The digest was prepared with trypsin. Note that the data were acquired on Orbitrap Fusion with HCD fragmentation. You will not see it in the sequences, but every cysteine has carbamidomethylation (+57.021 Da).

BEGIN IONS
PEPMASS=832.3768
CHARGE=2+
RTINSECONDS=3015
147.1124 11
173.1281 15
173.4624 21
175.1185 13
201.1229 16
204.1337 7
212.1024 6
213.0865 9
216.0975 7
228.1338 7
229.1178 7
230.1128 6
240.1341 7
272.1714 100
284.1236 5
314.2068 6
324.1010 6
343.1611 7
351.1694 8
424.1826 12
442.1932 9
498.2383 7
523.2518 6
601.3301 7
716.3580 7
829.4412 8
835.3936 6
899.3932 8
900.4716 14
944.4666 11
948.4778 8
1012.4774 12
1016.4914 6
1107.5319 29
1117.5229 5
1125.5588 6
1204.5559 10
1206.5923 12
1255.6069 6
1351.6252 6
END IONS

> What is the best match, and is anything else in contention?
GASCYILNTDAFM[Oxidation]GK - secure, 99%

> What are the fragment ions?
147.1124: y1+
204.1337: y2+
216.0975: b3+
351.1694: y3+
498.2383: y4+
835.3936: y8-CH4SO+
899.3932: y8+
948.4778: y9-CH4SO+
1012.4774: y9+
1125.5588: y10+

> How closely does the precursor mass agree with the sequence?
Calc. m/z 832.3764, error +0.5 ppm.